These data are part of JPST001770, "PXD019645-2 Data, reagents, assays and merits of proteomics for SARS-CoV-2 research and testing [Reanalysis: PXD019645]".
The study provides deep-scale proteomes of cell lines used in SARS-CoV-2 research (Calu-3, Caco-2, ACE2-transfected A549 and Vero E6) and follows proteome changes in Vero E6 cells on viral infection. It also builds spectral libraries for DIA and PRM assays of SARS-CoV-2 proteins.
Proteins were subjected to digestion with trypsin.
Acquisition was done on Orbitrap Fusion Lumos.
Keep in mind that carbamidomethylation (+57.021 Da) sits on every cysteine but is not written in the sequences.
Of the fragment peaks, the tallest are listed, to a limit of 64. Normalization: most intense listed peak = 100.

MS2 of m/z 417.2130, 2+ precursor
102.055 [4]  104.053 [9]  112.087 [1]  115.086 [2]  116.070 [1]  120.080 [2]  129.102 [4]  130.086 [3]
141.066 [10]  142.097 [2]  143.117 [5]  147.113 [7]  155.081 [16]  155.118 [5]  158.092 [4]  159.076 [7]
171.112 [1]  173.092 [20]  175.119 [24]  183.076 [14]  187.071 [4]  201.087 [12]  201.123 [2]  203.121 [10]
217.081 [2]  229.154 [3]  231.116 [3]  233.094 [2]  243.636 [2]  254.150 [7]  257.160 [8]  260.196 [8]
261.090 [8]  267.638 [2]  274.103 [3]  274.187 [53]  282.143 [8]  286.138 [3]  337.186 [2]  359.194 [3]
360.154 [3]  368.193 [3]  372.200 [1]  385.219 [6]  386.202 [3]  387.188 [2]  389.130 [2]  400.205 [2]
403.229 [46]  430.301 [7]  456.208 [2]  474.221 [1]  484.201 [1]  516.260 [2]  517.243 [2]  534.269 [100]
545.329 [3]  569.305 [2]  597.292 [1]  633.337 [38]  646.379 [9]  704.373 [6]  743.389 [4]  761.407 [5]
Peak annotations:
y4: 534.27
y2: 274.19
y3: 403.23
y5: 633.34
y1: 175.12
a2: 173.09
b2-H2O: 183.08
b2: 201.09
int. VM-CO: 203.12
Imm-M: 104.05
b3-H2O: 282.14
int. ME: 261.09
y2-NH3: 257.16
y6: 704.37
y3-H2O: 385.22
int. AV-CO: 143.12
a1: 102.06
y1-NH3: 158.09
int. VM: 231.12
y3-NH3: 386.20
y4-H2O: 516.26
y4-NH3: 517.24
int. ME-CO: 233.09
y4 2+: 267.64
int. AV: 171.11
Imm-R-NH3: 112.09
Top candidate: EAVMEVR
Certainty: 0.99
Precursor error: +0.2 ppm | Intensity explained: 73% | Cleavages seen: 6 of 6 | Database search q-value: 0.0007 | Measured neutral mass: 832.411 Da | Order not fixed by the main ion series: none